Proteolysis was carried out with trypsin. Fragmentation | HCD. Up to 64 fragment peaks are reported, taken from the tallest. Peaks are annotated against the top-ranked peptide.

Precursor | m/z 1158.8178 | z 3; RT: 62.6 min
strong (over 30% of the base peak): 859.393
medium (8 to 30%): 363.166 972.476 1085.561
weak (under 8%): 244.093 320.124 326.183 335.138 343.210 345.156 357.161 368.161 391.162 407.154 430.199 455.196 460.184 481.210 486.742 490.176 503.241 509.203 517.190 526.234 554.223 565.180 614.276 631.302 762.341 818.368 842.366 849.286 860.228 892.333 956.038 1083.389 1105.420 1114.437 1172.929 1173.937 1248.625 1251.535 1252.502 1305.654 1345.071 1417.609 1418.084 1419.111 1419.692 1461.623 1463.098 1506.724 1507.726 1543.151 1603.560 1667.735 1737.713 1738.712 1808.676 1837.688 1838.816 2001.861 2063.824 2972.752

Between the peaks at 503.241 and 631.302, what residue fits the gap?
Subtraction gives 128.061, which matches the residue mass of glutamine (Q) (128.059).

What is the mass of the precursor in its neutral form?
3473.432 Da, i.e. (m/z − 1.00728) × 3.

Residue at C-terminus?
Arginine (R).

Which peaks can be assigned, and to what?
343.210	y3
503.241	y4
631.302	y5
762.341	y6
859.393	y7
430.199	y7²⁺
972.476	y8
486.742	y8²⁺
1085.561	y9
1248.625	y10
1305.654	y11
1419.692	y12
1506.724	y13
244.093	b3
391.162	b4
554.223	b5
1808.676	b16
326.183	y3-NH3
614.276	y5-NH3
842.366	y7-NH3
363.166	a4
526.234	a5
1737.713	precursor²⁺
320.124	internal DGF
335.138	internal NGY
357.161	internal PMQ
368.161	internal GFY
455.196	internal GFYS
517.190	internal PMQC[+57.0215]
1507.726	y13+i

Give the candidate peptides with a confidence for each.
ADGFYSFGEC[+57.0215]SDHYTAC[+57.0215]SNGYLIPMQC[+57.0215]PAR (0.99)

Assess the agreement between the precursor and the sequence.
Theoretical m/z 1158.8143; mass error +3.0 ppm.

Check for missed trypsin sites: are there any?
No.